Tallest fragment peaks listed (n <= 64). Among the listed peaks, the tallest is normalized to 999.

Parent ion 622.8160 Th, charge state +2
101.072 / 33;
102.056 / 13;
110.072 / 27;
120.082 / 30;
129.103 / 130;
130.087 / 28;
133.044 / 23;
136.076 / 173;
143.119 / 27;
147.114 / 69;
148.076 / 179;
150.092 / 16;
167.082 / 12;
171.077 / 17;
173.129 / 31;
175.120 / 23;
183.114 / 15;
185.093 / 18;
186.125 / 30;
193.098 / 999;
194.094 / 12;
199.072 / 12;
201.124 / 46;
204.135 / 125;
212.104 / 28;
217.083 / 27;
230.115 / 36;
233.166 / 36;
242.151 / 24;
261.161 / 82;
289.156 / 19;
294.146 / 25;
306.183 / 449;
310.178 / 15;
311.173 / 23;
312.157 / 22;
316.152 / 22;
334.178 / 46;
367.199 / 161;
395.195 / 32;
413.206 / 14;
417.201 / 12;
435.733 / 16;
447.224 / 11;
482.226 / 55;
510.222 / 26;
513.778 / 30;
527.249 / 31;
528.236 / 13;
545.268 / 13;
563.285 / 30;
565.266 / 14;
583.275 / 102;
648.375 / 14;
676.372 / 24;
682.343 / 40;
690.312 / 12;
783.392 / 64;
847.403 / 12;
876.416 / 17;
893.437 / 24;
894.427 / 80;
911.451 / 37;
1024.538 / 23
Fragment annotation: 147.114 y1 +K, 204.135 y2 +G, 367.199 y3 +Y, 482.226 y4 +D, 583.275 y5 +T, 682.343 y6 +V, 783.392 y7 +T, 911.451 y8 +Q, 1024.538 y9 +L, 334.178 b2 +(cam)-YL, 563.285 b4 +QT, 129.103 y1-H2O, 130.087 y1-NH3, 186.125 y2-H2O, 565.266 y5-H2O, 893.437 y8-H2O, 894.427 y8-NH3, 447.224 y8-H2O^2+, 193.098 a1, 306.183 a2, 173.129 TV-CO internal, 183.114 TV-H2O internal, 199.072 TD-H2O internal, 201.124 TV internal, 212.104 QT-H2O internal, 217.083 TD internal, 230.115 QT internal, 242.151 LQ internal, 316.152 VTD internal, 417.201 TVTD internal, 101.072 Imm-Q, 136.076 Imm-Y
Proposed sequence: (cam)-YLQTVTDYGK
ID confidence: 90%
Modifications: carbamidomethylation on the N-terminus
Elemental formula: C56H85N13O19
Intensity explained: 77%
Cleavages seen: 9 of 9
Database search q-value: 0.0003
Protein's organism: Equus caballus
Order not fixed by the main ion series: none

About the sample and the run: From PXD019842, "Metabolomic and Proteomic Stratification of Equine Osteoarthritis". Sample: Equus caballus. Conditions of this sample: material: synovial fluid; extract: ProteoMiner depleted. Enzyme: trypsin. Measurements were performed with Q Exactive as the instrument.